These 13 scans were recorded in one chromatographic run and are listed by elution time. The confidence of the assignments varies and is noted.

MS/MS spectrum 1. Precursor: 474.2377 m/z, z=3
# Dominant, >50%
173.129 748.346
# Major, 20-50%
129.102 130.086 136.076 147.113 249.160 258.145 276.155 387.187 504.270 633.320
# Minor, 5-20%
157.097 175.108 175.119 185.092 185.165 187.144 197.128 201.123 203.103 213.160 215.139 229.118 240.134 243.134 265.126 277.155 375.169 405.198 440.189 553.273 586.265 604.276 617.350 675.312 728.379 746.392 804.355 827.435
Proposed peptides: {"KMDATGAELVEEK": "near certain"}
Precursor mass error: -0.2 ppm | Cleavage: one end was not made by the enzyme | Stretches of unproven order: K1-D3, A4-G6
Interpreted peaks: {"y1-H2O+": 129.102, "y1-NH3+": 130.086, "y1+": 147.113, "y3++": 203.103, "y2-H2O+": 258.145, "b5-H2O++": 265.126, "y2+": 276.155, "b3+": 375.169, "y3-H2O+": 387.187, "y3+": 405.198, "y4+": 504.270, "b6-H2O+": 586.265, "b6+": 604.276, "y5+": 617.350, "b7+": 675.312, "y6-H2O+": 728.379, "y6+": 746.392, "b8+": 804.355}

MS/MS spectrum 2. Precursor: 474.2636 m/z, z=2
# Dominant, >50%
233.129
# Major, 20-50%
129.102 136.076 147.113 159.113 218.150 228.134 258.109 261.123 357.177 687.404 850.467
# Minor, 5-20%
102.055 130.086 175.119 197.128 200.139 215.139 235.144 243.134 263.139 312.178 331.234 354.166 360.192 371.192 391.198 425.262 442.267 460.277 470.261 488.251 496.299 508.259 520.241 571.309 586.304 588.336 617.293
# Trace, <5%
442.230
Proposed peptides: {"PYVQEIAK": "near certain"}
Precursor mass error: +0.3 ppm | Cleavage: one end was not made by the enzyme | Stretches of unproven order: none
Interpreted peaks: {"imm E": 102.055, "y1-H2O+": 129.102, "y1-NH3+": 130.086, "imm Y": 136.076, "y1+": 147.113, "y2-H2O+": 200.139, "int. EI-CO": 215.139, "y2+": 218.150, "int. VQ": 228.134, "a2+": 233.129, "int. YV-CO": 235.144, "int. EI": 243.134, "int. QE": 258.109, "b2+": 261.123, "int. YV": 263.139, "y3+": 331.234, "int. VQE": 357.177, "b3+": 360.192, "int. QEI": 371.192, "int. YVQ": 391.198, "int. QEIA": 442.230, "y4-H2O+": 442.267, "y4+": 460.277, "int. VQEI": 470.261, "b4+": 488.251, "int. YVQE": 520.241, "y5-NH3+": 571.309, "y5+": 588.336, "b5+": 617.293, "y6+": 687.404, "y7+": 850.467}

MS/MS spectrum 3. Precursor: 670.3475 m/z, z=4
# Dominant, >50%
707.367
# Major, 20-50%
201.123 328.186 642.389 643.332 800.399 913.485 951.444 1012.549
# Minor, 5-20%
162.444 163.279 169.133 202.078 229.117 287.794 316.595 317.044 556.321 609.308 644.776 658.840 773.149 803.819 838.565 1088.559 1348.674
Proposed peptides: {"LTKDQSDYLSIPVEGPYKPAHYR picked at isotope +1": "very likely"}
Stretches of unproven order: L1-Y8, L9-I11, G15-K18, P19-R23
Interpreted peaks: {"y10++": 609.308, "y5+": 643.332, "y11++": 658.840, "y12++": 707.367, "b8+": 951.444, "y9+": 1088.559}

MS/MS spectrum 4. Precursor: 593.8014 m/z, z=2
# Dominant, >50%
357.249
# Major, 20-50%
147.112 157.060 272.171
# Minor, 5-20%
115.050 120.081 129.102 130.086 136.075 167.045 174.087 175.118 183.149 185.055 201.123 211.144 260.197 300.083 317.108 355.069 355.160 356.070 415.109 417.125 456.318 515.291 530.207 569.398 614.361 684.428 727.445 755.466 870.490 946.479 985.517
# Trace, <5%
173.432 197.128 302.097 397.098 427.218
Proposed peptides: {"SNDDADIVPLK": "near certain"}
Precursor mass error: +0.4 ppm | Cleavage: one end was not made by the enzyme | Stretches of unproven order: S1-N2
Interpreted peaks: {"y1-H2O+": 129.102, "y1-NH3+": 130.086, "y1+": 147.112, "a2+": 174.087, "int. PL-CO": 183.149, "b2-NH3+": 185.055, "int. VP": 197.128, "int. PL": 211.144, "y2+": 260.197, "b3-NH3+": 300.083, "int. DDA": 302.097, "b3+": 317.108, "y3+": 357.249, "b4-NH3+": 415.109, "int. DDAD": 417.125, "y4+": 456.318, "y5+": 569.398, "y6+": 684.428, "y7+": 755.466, "y8+": 870.490, "y9+": 985.517}

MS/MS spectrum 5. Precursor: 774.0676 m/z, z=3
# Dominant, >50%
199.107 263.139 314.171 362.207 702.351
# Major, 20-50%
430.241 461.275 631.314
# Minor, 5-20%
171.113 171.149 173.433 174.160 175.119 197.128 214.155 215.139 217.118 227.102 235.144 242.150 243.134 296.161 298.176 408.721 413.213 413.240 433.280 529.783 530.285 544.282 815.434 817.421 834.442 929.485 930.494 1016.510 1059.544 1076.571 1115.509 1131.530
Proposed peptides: {"QILAHN(deam)GVLEIDSNLASNPGTR": "very likely"}
Precursor mass error: -0.4 ppm | Stretches of unproven order: Q1-I2, L3-V8, L9-E10, P19-T21
Interpreted peaks: {"y1+": 175.119, "a2+": 214.155, "b2+": 242.150, "b8-H2O++": 408.721, "y4-NH3+": 413.213, "y4+": 430.241, "b10-H2O++": 529.783, "b10-H2O++ iso1": 530.285, "y5+": 544.282, "y6+": 631.314, "y7+": 702.351, "y8+": 815.434, "b8-NH3+": 817.421, "b8+": 834.442, "y9+": 929.485, "b9-NH3+": 930.494, "y10+": 1016.510, "b10-NH3+": 1059.544, "b10+": 1076.571, "y11+": 1131.530}

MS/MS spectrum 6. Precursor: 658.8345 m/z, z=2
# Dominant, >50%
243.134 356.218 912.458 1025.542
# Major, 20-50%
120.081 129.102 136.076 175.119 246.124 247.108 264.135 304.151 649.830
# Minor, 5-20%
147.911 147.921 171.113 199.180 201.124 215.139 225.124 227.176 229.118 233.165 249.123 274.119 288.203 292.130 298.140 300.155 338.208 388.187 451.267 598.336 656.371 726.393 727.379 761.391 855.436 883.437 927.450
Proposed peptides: {"QYLGQ(deam)QFYLR": "toss-up", "QYLGQQ(deam)FYLR": "toss-up"}
Same sequence; the site is what is uncertain.
Interpreted peaks (top candidate): {"imm F": 120.081, "imm Y": 136.076, "int. LG": 171.113, "y1+": 175.119, "a2+": 264.135, "b2-H2O+": 274.119, "y2+": 288.203, "b2+": 292.130, "int. LGQ(deam)": 300.155, "b3-NH3+": 388.187, "y3+": 451.267, "y4+": 598.336, "precursor-H2O++": 649.830, "y5+": 726.393, "y6+": 855.436, "y7+": 912.458, "y8+": 1025.542}

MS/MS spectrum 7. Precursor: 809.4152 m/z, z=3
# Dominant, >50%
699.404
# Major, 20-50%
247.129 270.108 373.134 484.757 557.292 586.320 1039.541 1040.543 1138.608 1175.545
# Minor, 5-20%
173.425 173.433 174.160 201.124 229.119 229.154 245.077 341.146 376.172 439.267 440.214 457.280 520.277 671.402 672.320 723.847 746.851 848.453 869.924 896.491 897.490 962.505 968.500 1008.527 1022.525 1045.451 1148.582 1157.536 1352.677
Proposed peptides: {"SGAKLEIPDGAVIADKEIN(deam)GAEDL": "very likely"}
Precursor mass error: +0.6 ppm | Stretches of unproven order: S1-L5, P8-G10, A14-A21, D23-L24
Interpreted peaks: {"y2-H2O+": 229.119, "int. ED": 245.077, "y2+": 247.129, "int. PDG": 270.108, "int. PDGA": 341.146, "int. N(deam)GAE": 373.134, "y3+": 376.172, "b5-H2O+": 439.267, "int. PDGAV": 440.214, "b5+": 457.280, "b10++": 484.757, "b11++": 520.277, "b6+": 586.320, "b7+": 699.404, "b10+": 968.500, "b11-NH3+": 1022.525, "b11+": 1039.541, "b11+ iso1": 1040.543, "b12+": 1138.608, "y11-H2O+": 1157.536, "y11+": 1175.545}

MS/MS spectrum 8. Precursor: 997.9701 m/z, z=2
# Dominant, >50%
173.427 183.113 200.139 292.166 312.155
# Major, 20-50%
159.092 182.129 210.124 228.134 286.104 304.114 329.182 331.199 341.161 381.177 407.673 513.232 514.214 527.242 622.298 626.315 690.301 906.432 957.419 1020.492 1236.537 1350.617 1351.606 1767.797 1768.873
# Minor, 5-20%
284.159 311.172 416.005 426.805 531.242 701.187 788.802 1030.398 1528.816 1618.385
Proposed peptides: {"QVTSDISNEPWGWYKSP picked at isotope +1": "very likely"}
Stretches of unproven order: Q1-V2, S4-D5, S7-E9, P10-Y14, K15-P17
Interpreted peaks: {"imm W": 159.092, "a2+": 200.139, "b2-H2O+": 210.124, "b2+": 228.134, "int. TSD-H2O": 286.104, "int. YK": 292.166, "int. TSD": 304.114, "b3-H2O+": 311.172, "b3-NH3+": 312.155, "b3+": 329.182, "y3+": 331.199, "int. PWG": 341.161, "b5-H2O+": 513.232, "b5-NH3+": 514.214, "int. PWGW": 527.242, "b5+": 531.242, "b6-H2O+": 626.315, "int. PWGWY": 690.301, "b9-NH3+": 957.419, "y8+": 1020.492, "y11+": 1350.617}

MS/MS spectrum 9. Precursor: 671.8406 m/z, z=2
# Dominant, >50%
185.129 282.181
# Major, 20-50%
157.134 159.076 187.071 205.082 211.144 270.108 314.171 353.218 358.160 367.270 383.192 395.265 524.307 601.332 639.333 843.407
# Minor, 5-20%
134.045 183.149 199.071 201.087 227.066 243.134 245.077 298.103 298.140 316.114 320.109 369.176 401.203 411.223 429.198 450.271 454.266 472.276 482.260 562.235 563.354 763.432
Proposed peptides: {"LAESVPLAIEDAN(deam)": "near certain"}
Precursor mass error: +0.2 ppm | Stretches of unproven order: L1-A2, P6-A8, I9-E10
Interpreted peaks: {"y1+": 134.045, "a2+": 157.134, "b2+": 185.129, "y2-H2O+": 187.071, "y2+": 205.082, "int. PLA": 282.181, "int. EDA-H2O": 298.103, "b3+": 314.171, "int. EDA": 316.114, "y3+": 320.109, "int. IED": 358.160, "b4-H2O+": 383.192, "int. PLAI": 395.265, "b4+": 401.203, "int. AIED": 429.198, "b5-H2O+": 482.260, "int. PLAIE": 524.307, "y5+": 562.235, "int. PLAIED": 639.333, "b8-H2O+": 763.432, "y8+": 843.407}

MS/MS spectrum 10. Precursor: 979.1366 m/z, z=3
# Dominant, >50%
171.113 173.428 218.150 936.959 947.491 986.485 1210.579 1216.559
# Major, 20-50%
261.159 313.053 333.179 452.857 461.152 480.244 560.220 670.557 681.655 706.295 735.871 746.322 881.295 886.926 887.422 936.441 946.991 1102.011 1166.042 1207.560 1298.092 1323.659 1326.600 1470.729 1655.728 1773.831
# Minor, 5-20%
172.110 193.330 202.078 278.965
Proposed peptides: {"GILGYTEDDVVSTDFIGDN(deam)RSSIFDAK": "very likely"}
Precursor mass error: +3.7 ppm | Stretches of unproven order: G1-I2, E7-D9, S12-D14, G17-I23, A26-K27
Interpreted peaks: {"b2+": 171.113, "y2+": 218.150, "int. FI": 261.159, "y3+": 333.179, "int. TEDD": 461.152, "y4+": 480.244, "y13++": 735.871, "y16++": 887.422, "y17++": 936.959, "y18++": 986.485, "y21++": 1166.042, "y22-H2O++": 1207.560, "y11+": 1210.579, "y22++": 1216.559, "y23++": 1298.092, "y12+": 1323.659, "y24++": 1326.600, "y13+": 1470.729, "y16+": 1773.831}

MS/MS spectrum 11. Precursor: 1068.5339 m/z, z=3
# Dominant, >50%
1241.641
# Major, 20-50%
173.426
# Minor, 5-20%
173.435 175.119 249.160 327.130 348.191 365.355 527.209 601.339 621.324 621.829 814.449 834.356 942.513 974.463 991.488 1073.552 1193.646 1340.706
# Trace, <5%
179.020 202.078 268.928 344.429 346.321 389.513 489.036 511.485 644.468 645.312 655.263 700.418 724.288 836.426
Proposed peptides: {"YIAVGNEIMP(ox)NDAEAGSIVPAMQNVQNALR picked at isotope +2": "very likely"}
Stretches of unproven order: Y1-A3, V4-M9, P10-I18, P20-A21, Q26-L29
Interpreted peaks: {"y1+": 175.119, "a2+": 249.160, "b3+": 348.191, "y5+": 601.339, "y11++": 621.324, "y11++ iso1": 621.829, "y6+": 700.418, "y7+": 814.449, "y8+": 942.513, "b9-NH3+": 974.463, "b9+": 991.488, "y9+": 1073.552, "y11+": 1241.641, "y12+": 1340.706}

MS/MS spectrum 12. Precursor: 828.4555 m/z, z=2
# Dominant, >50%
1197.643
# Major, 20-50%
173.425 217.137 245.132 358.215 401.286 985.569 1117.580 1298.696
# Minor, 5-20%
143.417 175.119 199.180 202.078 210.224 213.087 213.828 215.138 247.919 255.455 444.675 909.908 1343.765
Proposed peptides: {"MLLTPDELNLDLIR": "very likely"}
Precursor mass error: +0.0 ppm | Cleavage: one end was not made by the enzyme | Stretches of unproven order: M1-L2, P5-D6, E7-D11
Interpreted peaks: {"y1+": 175.119, "int. PD": 213.087, "int. LT": 215.138, "a2+": 217.137, "b2+": 245.132, "b3+": 358.215, "y3+": 401.286, "y8+": 985.569, "y10+": 1197.643, "y11+": 1298.696}

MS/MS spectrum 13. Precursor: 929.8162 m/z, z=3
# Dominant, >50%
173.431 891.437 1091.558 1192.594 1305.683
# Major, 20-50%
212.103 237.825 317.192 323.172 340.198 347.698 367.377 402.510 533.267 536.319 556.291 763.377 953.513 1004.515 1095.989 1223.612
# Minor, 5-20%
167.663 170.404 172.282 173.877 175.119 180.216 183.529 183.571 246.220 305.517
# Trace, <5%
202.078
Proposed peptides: {"PNKPVSAAEEAQFILTSIQMVSEAAR": "near certain"}
Precursor mass error: -0.2 ppm | Cleavage: one end was not made by the enzyme | Stretches of unproven order: P1-N2, P4-V5, S6-A7, A8-I14, M20-V21, S22-E23
Interpreted peaks: {"y1+": 175.119, "b2+": 212.103, "y3+": 317.192, "b3-NH3+": 323.172, "b3+": 340.198, "b7++": 347.698, "y5+": 533.267, "b5+": 536.319, "y7+": 763.377, "y8+": 891.437, "y9+": 1004.515, "y10+": 1091.558, "y11+": 1192.594, "y12+": 1305.683}

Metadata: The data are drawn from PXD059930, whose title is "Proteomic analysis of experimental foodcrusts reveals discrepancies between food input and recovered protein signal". Salmon, beef fat and beetroot were mixed in 20% steps (21 mixtures), cooked repeatedly in ceramic vessels and the charred foodcrust was sampled after the 1st, 5th and 9th cooking and after 52 days of burial. Proteomics tested how well the recovered proteins reflect the food input. This deposit holds a few food reference runs and a foodcrust run. Proteolysis: trypsin. MS instrument: Orbitrap Fusion | fragmentation: HCD.